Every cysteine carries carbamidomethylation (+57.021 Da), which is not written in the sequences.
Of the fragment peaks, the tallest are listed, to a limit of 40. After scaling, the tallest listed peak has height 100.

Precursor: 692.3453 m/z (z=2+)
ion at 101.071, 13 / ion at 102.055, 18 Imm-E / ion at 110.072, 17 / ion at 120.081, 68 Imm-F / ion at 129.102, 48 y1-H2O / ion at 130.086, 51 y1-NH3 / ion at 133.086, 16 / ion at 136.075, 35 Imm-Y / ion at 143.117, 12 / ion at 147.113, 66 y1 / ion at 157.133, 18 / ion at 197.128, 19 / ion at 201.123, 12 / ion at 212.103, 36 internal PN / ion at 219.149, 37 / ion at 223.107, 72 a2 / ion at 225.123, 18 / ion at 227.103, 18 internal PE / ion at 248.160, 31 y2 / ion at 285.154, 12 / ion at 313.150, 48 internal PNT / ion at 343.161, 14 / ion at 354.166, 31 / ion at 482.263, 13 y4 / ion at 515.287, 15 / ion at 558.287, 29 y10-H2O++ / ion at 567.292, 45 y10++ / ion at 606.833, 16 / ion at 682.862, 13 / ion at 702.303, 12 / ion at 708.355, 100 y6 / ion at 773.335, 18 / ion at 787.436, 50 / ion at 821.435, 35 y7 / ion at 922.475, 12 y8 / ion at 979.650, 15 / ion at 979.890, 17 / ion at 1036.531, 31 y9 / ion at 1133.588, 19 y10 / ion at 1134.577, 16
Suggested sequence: SYPNTLPESFTK [near certain, 99%]
Formula: C63H94N14O21; Theoretical neutral mass: 1382.6718 Da; Precursor error: +3.1 ppm; Share of listed intensity explained: 66%; Cleavages seen: 8 of 11; Taxon: Homo sapiens; Order not fixed by the main ion series: S1-Y2, P7-E8, S9-F10

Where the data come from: The sample under study is from Homo sapiens. Recorded for this sample: method: Q Exactive, LC-MS/MS. MS/MS fragmentation: HCD.